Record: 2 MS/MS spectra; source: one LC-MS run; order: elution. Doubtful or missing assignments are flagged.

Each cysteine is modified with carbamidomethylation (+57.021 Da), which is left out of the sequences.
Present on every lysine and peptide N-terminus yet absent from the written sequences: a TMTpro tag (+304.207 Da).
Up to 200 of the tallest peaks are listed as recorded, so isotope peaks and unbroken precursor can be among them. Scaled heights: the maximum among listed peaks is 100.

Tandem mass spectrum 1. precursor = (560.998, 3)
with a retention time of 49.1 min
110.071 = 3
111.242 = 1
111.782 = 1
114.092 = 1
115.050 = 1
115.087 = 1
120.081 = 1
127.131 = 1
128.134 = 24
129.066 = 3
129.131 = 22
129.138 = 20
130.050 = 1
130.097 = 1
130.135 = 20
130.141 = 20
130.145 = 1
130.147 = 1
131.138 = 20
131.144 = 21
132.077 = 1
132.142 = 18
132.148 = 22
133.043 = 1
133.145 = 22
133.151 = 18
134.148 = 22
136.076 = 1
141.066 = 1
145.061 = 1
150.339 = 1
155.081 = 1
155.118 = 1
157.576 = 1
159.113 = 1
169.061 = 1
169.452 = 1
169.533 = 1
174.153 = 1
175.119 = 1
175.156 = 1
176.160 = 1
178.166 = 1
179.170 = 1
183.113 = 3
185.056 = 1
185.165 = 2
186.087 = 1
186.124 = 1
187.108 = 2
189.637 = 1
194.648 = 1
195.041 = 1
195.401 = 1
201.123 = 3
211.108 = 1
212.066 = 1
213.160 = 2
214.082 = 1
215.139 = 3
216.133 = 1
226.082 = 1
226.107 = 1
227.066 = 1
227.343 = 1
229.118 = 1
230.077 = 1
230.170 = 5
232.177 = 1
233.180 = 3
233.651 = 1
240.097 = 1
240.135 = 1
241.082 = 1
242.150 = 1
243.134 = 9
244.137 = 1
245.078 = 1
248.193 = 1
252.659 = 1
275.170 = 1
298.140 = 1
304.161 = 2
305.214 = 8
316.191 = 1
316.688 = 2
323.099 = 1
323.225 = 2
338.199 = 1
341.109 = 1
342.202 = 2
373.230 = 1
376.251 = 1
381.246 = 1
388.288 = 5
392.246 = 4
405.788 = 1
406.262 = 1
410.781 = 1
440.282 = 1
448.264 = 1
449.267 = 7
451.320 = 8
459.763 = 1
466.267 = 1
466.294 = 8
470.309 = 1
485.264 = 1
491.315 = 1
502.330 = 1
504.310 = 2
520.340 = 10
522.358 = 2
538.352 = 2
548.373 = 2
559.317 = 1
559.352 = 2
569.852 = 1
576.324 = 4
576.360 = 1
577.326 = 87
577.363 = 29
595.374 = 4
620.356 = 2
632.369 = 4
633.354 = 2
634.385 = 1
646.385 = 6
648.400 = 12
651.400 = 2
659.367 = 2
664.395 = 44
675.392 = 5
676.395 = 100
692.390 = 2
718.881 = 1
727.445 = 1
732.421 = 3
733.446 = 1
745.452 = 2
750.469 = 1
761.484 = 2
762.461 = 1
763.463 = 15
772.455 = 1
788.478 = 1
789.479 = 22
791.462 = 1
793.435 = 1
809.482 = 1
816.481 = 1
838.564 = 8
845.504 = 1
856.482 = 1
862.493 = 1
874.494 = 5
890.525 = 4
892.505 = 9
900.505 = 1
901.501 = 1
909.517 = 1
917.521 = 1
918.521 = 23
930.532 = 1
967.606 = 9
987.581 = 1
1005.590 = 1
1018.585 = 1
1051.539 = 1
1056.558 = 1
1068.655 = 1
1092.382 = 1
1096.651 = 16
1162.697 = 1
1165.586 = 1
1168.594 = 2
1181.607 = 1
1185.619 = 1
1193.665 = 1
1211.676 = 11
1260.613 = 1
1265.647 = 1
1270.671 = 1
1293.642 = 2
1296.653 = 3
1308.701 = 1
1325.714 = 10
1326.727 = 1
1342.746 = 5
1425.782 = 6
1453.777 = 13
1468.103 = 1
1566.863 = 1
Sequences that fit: not identified
Measured neutral mass: 1679.972 Da

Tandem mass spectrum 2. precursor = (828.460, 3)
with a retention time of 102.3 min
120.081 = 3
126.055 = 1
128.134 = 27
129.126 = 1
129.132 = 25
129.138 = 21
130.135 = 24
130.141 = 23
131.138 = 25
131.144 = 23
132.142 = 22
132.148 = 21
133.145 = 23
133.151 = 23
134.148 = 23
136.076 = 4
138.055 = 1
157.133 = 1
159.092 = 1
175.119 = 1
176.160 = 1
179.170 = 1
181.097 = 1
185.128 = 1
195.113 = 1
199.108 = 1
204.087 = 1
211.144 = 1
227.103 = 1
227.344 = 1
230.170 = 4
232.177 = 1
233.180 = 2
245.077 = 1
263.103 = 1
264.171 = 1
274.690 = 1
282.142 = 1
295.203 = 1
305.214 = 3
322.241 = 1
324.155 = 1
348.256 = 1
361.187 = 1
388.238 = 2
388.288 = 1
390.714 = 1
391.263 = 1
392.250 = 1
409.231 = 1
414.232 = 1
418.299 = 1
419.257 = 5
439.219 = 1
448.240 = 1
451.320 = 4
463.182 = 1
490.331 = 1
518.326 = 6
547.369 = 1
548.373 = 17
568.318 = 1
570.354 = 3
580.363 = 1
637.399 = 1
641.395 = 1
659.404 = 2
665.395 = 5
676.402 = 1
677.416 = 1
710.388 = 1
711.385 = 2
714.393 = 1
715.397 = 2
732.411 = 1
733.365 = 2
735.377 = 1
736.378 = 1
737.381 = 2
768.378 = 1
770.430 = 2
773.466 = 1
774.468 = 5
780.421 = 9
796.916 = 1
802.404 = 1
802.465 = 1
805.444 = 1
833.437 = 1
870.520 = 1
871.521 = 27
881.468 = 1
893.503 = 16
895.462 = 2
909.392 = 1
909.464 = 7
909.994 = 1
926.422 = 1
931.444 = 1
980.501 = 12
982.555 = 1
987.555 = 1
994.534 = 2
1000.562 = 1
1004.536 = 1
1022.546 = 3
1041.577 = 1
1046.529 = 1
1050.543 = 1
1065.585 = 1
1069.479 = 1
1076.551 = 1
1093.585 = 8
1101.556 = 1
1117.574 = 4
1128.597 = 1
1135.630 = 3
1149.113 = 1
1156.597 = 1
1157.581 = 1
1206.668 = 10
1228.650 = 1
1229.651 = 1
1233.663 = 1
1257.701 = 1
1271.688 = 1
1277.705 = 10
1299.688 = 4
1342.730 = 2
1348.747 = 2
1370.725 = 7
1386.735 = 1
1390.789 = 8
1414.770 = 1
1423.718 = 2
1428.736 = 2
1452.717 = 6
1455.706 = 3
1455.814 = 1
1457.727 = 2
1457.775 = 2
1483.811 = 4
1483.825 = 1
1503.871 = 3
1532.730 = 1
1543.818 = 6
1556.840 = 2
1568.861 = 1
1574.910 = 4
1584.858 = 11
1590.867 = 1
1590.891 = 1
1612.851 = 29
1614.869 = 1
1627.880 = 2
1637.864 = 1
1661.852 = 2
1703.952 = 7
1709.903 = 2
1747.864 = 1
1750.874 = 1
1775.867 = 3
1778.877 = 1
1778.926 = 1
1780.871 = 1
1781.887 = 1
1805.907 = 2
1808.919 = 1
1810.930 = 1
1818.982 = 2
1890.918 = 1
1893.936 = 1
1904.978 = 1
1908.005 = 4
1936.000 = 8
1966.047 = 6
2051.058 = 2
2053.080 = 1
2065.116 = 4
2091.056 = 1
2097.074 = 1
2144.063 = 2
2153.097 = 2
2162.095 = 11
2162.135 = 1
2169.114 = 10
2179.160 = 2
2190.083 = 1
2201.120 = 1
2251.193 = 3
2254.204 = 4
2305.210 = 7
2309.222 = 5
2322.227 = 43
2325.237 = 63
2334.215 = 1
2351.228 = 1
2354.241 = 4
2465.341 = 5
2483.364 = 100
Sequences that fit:
  NVFDEAILAALEPPEPK and a sodium ion in place of a proton (+21.982 Da), position not fixed by the fragments (fairly high)
Source protein: Cell division control protein 42 homolog (Cdc42, Q8CFN2)
Measured neutral mass: 2482.358 Da
Fragment annotation: F immonium = 120.081 | reporter = 128.134 | reporter = 129.126 | reporter = 129.132 | reporter = 129.138 | reporter = 130.135 | reporter = 130.141 | reporter = 131.138 | reporter = 131.144 | reporter = 132.142 | reporter = 132.148 | reporter = 133.145 | reporter = 133.151 | reporter = 134.148 | y2 2+ = 274.690 | whole tag = 305.214 | int. PPE = 324.155 | a1 = 391.263 | b1 = 419.257 | y1 = 451.320 | int. FDEA = 463.182 | a2 = 490.331 | b2 = 518.326 | y2 = 548.373 | y7 2+ = 568.318 | a3 = 637.399 | y3-H2O = 659.404 | b3 = 665.395 | y3 = 677.416 | y4 = 774.468 | b4 = 780.421 | y5 = 871.521 | a5 = 881.468 | b5 = 909.464 | y14 2+ = 909.994 | b6 = 980.501 | y6-H2O = 1004.536 | y6 = 1022.546 | a7 = 1065.585 | b7-NH3 = 1076.551 | b7 = 1093.585 | y7 = 1135.630 | b8 = 1206.668 | b9 = 1277.705 | b10 = 1348.747 | y10 = 1390.789 | y11 = 1503.871 | y12 = 1574.910 | a12 = 1584.858 | b12 = 1612.851 | y13 = 1703.952 | b13 = 1709.903 | y14 = 1818.982 | a15 = 1908.005 | b15 = 1936.000 | y15 = 1966.047 | y16 = 2065.116 | precursor = 2483.364

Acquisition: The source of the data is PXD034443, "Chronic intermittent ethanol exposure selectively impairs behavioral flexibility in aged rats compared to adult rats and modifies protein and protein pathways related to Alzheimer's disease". The origin of the sample is Rattus norvegicus. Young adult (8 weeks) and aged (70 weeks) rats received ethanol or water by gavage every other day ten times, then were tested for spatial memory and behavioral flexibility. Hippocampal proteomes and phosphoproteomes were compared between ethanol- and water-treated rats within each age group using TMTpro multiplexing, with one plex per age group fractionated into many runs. Experimental condition: material: hippocampus; time: aged (70 weeks old at start); tmt mix: ethanol gavage and water gavage rats; fraction: 3. Digestion protease: trypsin. MS/MS acquired on Q Exactive HF.